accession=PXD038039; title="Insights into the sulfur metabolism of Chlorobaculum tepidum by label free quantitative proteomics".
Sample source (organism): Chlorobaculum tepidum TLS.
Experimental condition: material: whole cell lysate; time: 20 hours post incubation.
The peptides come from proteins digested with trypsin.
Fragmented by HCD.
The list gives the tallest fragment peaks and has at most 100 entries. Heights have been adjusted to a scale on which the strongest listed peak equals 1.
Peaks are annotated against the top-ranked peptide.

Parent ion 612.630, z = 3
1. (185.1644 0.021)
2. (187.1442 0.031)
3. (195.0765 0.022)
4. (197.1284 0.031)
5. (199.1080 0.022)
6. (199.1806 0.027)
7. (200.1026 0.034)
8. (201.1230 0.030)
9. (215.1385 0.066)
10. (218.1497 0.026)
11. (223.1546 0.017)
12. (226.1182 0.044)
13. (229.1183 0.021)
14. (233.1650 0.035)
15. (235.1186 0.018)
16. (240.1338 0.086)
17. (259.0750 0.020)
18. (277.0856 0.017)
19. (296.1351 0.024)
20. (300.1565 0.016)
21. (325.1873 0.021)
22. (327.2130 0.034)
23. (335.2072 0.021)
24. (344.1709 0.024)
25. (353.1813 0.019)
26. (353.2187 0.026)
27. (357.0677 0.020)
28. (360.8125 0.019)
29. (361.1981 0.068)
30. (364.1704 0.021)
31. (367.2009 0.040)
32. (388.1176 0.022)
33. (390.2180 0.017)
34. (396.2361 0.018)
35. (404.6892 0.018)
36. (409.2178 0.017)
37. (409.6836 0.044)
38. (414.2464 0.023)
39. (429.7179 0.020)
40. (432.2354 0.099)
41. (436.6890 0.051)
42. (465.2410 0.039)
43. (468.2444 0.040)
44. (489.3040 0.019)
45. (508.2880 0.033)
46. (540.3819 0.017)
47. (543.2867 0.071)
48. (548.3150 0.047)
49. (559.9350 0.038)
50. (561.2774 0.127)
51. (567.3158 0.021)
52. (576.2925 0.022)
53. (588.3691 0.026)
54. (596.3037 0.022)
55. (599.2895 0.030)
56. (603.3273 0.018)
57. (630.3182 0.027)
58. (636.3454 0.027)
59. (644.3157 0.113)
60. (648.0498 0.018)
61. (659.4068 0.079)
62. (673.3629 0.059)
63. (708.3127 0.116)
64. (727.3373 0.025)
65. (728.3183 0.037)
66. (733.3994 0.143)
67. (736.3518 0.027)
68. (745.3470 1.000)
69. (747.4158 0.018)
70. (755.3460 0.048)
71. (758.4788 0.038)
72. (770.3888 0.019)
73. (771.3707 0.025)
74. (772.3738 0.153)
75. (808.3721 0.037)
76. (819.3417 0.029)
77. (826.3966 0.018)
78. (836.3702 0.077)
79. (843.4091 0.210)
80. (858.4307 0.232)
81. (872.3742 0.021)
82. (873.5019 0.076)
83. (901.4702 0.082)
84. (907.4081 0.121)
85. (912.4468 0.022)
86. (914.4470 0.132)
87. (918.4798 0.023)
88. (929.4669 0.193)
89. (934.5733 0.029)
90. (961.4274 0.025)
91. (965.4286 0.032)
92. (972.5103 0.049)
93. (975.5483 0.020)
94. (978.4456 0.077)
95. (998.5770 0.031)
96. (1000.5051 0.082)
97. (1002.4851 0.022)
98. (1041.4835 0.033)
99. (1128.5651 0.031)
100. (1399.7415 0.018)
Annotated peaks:
m/z 361.20: y2
m/z 432.24: y3
m/z 561.28: y4
m/z 708.31: y5
m/z 836.37: y6
m/z 907.41: y7
m/z 978.45: y8
m/z 327.21: b3
m/z 414.25: b4
m/z 543.29: b5
m/z 630.32: b6
m/z 745.35: b7
m/z 858.43: b8
m/z 429.72: b8²⁺
m/z 929.47: b9
m/z 465.24: b9²⁺
m/z 1000.51: b10
m/z 1128.57: b11
m/z 344.17: y2-NH3
m/z 644.32: y5-CH4SO
m/z 772.37: y6-CH4SO
m/z 819.34: y6-NH3
m/z 409.68: y6-H2O²⁺
m/z 843.41: y7-CH4SO
m/z 914.45: y8-CH4SO
m/z 961.43: y8-NH3
m/z 396.24: b4-H2O
m/z 727.34: b7-H2O
m/z 728.32: b7-NH3
m/z 364.17: b7-H2O²⁺
m/z 912.45: b9-NH3
m/z 901.47: a9
m/z 972.51: a10
m/z 200.10: internal-AQ
m/z 201.12: internal-LS
m/z 229.12: internal-DI
m/z 259.08: internal-M[Oxidation]E-H2O
m/z 277.09: internal-M[Oxidation]E
m/z 300.16: internal-DIA
Candidate sequences:
1) RGLSESDIAAQM[Oxidation]EAWR (prob. 99%)
Modifications: oxidation on M12 | Molecular formula: C76H122N24O27S | Calculated monoisotopic mass: 1834.8632 Da | Bond coverage: 12 of 15 | Taxon: Chlorobaculum tepidum | Measured neutral mass: 1834.868 Da | Residues the ladder does not order: R1-L3, W15-R16